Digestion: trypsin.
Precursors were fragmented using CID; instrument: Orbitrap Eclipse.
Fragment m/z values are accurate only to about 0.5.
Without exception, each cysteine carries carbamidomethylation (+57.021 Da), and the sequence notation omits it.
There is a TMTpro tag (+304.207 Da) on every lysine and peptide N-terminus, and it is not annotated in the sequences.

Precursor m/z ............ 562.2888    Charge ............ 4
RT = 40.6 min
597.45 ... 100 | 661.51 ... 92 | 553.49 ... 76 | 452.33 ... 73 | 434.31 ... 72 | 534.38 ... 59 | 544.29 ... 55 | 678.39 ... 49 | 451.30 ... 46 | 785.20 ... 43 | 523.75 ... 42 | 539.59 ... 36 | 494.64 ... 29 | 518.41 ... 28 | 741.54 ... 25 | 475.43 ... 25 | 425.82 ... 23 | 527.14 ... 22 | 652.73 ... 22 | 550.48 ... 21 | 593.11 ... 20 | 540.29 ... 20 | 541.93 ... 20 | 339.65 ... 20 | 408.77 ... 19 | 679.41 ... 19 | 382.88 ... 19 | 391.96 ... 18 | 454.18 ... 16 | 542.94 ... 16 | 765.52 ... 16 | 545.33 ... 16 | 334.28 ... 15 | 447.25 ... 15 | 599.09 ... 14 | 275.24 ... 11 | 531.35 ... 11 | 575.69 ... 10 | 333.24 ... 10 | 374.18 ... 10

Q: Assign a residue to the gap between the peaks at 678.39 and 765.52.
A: Peak-to-peak difference 87.13; matches serine (S), residue mass 87.03.

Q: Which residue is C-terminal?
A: Lysine, symbol K.

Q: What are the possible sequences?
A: FPESCQDEVRDQK
Reliability: confident

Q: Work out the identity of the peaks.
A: 425.82 [y_4++], 451.30 [y_1+], 452.33 [b_1+], 475.43 [y_5++], 523.75 [y_10+++], 527.14 [b_6++], 539.59 [y_6++], 597.45 [y_7++], 661.51 [y_8++], 678.39 [b_3+], 679.41 [b_3+ isotope], 741.54 [y_9++], 765.52 [b_4+], 785.20 [y_10++]

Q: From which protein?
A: Clustered mitochondria protein homolog (CLUH, O75153), residues 728 to 740.

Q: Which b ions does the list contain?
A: b1, b3, b4 and b6.

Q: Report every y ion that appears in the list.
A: y1, y4, y5, y6, y7, y8, y9 and y10.